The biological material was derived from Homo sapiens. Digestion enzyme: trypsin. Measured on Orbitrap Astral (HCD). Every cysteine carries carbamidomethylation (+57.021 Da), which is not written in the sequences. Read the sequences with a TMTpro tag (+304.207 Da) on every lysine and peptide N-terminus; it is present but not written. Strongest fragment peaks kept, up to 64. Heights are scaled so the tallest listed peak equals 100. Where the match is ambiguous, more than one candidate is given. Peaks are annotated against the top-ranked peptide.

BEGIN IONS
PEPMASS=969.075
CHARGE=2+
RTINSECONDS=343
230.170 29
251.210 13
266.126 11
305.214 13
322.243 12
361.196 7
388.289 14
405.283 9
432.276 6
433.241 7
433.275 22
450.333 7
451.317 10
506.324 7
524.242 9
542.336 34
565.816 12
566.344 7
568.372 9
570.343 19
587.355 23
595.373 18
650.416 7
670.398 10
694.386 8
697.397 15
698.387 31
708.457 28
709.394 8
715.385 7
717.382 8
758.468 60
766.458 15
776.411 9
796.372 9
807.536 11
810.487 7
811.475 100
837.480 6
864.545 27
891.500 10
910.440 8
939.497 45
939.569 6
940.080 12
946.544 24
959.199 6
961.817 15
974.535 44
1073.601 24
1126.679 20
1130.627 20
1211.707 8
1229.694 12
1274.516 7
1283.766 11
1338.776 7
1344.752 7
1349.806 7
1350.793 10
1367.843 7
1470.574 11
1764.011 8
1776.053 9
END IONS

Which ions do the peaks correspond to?
451.317 -> y1 +K; 595.373 -> y3 +GS; 708.457 -> y4 +L; 864.545 -> y6 +GV; 1126.679 -> y8 +YV; 433.275 -> b1 +Q; 698.387 -> b3 +HQ; 811.475 -> b4 +L; 974.535 -> b5 +Y; 1073.601 -> b6 +V; 1130.627 -> b7 +G; 565.816 -> b7(2+); 1229.694 -> b8 +V; 1349.806 -> y10-18; 1350.793 -> y10-17; 405.283 -> a1; 542.336 -> a2; 670.398 -> a3; 946.544 -> a5; 266.126 -> internal-HQ; 433.241 -> internal-LYVG; 305.214 -> tag ion

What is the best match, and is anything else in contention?
#1 QHQLYVGVLGSK (confidence 99%)

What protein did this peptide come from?
N(G),N(G)-dimethylarginine dimethylaminohydrolase 1 (DDAH1, O94760), residues 46 to 57.

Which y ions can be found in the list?
y1, y3, y4, y6 and y8.